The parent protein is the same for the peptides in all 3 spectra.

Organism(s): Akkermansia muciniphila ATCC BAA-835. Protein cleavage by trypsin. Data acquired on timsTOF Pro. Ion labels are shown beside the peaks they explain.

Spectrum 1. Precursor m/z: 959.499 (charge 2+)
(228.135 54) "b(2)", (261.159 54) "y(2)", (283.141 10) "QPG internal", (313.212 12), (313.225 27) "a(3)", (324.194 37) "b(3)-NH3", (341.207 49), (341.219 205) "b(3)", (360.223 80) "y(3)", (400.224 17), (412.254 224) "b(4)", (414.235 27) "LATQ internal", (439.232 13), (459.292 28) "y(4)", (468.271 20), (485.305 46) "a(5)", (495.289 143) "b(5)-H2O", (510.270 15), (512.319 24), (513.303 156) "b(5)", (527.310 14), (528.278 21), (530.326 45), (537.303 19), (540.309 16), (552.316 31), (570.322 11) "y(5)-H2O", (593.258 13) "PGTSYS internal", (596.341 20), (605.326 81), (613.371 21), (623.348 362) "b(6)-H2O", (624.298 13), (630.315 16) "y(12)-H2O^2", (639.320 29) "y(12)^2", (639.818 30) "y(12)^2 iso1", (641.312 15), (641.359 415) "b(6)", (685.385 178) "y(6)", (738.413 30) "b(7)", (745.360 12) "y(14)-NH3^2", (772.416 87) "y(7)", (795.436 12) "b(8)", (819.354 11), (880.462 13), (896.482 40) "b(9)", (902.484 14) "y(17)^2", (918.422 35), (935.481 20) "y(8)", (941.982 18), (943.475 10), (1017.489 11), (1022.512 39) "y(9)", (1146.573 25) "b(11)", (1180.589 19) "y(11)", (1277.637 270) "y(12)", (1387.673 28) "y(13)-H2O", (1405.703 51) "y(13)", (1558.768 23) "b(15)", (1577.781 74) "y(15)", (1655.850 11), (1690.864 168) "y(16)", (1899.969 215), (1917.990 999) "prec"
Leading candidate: NLLATQPGTSYSPEVVNK [very strong, 99%]

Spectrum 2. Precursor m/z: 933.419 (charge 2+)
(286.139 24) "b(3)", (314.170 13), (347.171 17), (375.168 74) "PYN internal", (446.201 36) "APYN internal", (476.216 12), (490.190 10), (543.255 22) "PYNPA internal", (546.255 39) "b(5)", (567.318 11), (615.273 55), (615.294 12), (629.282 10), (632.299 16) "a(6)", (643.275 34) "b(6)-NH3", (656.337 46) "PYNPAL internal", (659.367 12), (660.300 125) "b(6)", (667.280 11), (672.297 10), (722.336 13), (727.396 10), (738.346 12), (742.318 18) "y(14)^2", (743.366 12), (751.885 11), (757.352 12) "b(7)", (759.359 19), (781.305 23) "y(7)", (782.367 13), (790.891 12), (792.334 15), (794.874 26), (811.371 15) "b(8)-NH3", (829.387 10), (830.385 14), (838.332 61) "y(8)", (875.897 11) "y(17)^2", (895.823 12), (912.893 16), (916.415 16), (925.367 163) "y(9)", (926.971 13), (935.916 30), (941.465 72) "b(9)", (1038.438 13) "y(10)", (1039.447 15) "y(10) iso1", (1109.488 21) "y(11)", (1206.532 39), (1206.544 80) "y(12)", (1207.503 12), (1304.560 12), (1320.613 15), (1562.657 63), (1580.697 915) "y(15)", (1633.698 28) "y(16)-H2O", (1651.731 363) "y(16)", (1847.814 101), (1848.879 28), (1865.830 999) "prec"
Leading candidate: DVAPYNPALSGDETM(+15.99)GGR [very strong, 99%]

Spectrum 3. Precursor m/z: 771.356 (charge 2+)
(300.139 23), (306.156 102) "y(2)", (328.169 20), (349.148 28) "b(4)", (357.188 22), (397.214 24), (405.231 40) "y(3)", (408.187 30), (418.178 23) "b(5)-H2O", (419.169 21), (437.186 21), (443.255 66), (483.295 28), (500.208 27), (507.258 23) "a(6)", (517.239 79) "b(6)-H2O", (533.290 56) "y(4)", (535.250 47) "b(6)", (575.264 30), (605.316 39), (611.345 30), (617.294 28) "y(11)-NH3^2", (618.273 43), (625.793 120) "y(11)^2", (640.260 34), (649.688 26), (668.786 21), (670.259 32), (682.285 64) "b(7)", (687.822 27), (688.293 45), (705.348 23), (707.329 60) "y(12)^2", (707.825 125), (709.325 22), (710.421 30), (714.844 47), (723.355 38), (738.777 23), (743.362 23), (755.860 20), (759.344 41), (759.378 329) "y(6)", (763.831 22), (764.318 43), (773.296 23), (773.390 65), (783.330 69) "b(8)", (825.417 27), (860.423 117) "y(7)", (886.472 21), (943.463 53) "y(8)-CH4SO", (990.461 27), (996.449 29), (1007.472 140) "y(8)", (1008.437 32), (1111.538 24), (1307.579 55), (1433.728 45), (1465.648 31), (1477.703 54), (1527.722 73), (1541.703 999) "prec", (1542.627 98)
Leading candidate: GAYGSVM(+15.99)TPEQVMR [very strong, 99%]

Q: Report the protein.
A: Outer membrane protein assembly factor BamA (Amuc_1053, B2UQZ4).

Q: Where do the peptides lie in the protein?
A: GAYGSVMTPEQVMR (30-43), NLLATQPGTSYSPEVVNK (84-101), DVAPYNPALSGDETMGGR (705-722).

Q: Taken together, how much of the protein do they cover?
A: The peptides cover 50 of the 807 residues, i.e. 6%.